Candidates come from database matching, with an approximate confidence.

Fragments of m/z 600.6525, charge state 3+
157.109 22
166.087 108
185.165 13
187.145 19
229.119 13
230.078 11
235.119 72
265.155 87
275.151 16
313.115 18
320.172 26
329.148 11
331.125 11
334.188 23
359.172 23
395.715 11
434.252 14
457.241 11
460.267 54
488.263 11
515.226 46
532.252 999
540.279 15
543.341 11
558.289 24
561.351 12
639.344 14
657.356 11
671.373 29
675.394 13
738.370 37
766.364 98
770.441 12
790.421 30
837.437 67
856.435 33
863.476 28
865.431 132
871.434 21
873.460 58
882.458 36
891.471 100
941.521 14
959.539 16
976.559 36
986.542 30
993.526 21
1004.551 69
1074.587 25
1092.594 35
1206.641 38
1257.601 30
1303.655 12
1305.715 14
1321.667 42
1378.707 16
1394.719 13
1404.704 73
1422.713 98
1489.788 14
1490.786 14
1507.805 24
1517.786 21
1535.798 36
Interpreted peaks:
mz,ion
166.087,y1
230.078,internal-ND
235.119,internal-PH
265.155,y2
313.115,internal-NDT-H2O
320.172,b2
329.148,internal-VND
331.125,internal-NDT
334.188,internal-PHV
457.241,internal-KVND
488.263,b8-H2O++
515.226,b4-NH3
532.252,b4
561.351,internal-PHVKV
675.394,internal-PHVKVN
738.370,a6
766.364,b6
837.437,a7
865.431,b7
993.526,b8
1074.587,b9-H2O
1092.594,b9
1206.641,b10
1303.655,b11-H2O
1321.667,b11
1394.719,a12
1404.704,b12-H2O
1422.713,b12
1507.805,a13
1517.786,b13-H2O
1535.798,b13
Interpretation: RYPDPHVKVNDTIVF 99%
Elemental formula: C83H126N22O23 | Bond coverage: 11 of 14 | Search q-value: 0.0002 | Source protein: Small ribosomal subunit protein eS4 (rps-4, Q9N3X2) | Location: 147-161 | Organism: Caenorhabditis elegans | Observed mass: 1798.936 Da

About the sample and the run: organism=Caenorhabditis elegans. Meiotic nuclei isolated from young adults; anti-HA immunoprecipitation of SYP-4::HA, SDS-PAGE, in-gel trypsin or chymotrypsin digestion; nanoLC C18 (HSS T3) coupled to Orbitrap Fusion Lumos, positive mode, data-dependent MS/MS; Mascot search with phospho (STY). Sample conditions: strain: syp-4::ha(ie29); gfp::cosa-1(meIs8); genotype: HA-tagged SYP-4, GFP-tagged COSA-1; material: meiotic nuclei from germline; time: young adult (48 hours after L1); medium: peptone-enriched nematode growth medium with E. coli OP50; treatment: bait: anti-HA antibody (SYP-4::HA); extract: anti-HA immunoprecipitation, in-gel digestion. Digestion protease: chymotrypsin.